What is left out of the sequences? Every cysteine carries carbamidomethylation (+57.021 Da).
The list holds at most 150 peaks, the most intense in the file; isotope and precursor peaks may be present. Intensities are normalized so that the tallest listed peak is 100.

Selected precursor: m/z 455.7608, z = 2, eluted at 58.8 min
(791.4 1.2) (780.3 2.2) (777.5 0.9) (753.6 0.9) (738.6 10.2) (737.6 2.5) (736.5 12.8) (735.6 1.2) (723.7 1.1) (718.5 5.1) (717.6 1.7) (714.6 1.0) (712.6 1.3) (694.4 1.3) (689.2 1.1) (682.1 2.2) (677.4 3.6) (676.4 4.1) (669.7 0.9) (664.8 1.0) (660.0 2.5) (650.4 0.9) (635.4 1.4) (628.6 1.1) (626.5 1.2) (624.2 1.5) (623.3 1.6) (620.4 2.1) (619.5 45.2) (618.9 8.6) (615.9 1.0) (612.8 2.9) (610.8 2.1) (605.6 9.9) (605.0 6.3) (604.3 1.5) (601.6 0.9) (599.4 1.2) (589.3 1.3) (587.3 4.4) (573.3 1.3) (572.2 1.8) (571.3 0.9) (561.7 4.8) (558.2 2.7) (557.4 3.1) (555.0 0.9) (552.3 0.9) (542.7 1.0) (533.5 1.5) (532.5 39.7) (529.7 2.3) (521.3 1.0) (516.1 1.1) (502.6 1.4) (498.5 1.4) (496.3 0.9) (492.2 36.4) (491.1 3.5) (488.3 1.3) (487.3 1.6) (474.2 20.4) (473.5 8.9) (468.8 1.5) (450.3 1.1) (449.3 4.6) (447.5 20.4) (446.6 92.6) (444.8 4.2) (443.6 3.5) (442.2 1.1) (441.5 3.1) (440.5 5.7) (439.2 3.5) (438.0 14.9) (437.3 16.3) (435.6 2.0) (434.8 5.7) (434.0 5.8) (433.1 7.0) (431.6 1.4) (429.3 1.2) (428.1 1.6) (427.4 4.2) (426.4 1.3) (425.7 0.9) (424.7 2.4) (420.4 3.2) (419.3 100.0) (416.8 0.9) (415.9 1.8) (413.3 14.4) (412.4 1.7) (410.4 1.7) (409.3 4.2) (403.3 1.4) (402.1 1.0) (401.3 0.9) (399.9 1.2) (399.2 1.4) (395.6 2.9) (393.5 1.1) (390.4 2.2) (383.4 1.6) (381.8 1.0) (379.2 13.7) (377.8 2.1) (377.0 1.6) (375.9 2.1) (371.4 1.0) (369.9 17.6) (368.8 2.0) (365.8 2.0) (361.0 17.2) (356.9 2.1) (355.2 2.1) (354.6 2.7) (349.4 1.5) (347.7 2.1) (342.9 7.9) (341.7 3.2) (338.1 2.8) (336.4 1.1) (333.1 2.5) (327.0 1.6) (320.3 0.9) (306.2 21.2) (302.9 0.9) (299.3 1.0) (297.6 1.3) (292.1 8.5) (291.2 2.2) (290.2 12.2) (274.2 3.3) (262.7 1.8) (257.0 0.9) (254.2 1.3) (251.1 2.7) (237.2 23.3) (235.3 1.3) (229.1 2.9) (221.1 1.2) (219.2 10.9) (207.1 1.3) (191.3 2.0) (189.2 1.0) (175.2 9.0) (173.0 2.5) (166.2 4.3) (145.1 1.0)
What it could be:
  YSKLPFR (0.65)
Neutral mass: 909.507 Da
Peak assignments: 419.3 -> y3; 446.6 -> precursor-H2O++; 532.5 -> y4; 492.2 -> b4; 474.2 -> b4-H2O; 379.2 -> b3; 736.5 -> b6; 175.2 -> y1; 718.5 -> b6-H2O; 420.4 -> y3 isotope; 251.1 -> b2; 737.6 -> b6 isotope; 533.5 -> y4 isotope

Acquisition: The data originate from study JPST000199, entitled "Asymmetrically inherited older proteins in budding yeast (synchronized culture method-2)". The sample was sourced from Saccharomyces cerevisiae. Recorded for this sample: run type: fraction series; material: daughter cells; time: one synchronized cell cycle from virgin G1 cells; fraction: 7. Protease for the digest: trypsin. MS/MS acquired on LTQ Orbitrap. Fragment masses are of low resolution, good to about 0.5 m/z.